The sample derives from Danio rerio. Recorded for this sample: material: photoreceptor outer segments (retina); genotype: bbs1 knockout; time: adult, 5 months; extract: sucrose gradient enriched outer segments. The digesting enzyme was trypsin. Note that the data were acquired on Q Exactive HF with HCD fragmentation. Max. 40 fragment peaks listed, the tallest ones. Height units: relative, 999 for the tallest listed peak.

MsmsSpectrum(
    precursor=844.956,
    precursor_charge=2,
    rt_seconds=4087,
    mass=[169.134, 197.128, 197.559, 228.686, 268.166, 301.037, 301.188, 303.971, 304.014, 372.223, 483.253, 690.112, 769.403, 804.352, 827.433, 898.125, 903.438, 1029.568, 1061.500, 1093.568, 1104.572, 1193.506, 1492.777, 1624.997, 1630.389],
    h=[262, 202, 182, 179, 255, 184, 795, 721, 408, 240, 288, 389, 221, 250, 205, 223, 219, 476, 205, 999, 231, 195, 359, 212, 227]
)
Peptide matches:
1. PVASQLPIM[Oxidation]YQQLGK, probability 80%
2. something unlisted, probability 20%
Fragment ions: y9 = 1093.57 | y13 = 1492.78 | b2 +PV = 197.13 | b3 +A = 268.17 | b5 +SQ = 483.25 | y9-CH4SO = 1029.57 | a2 = 169.13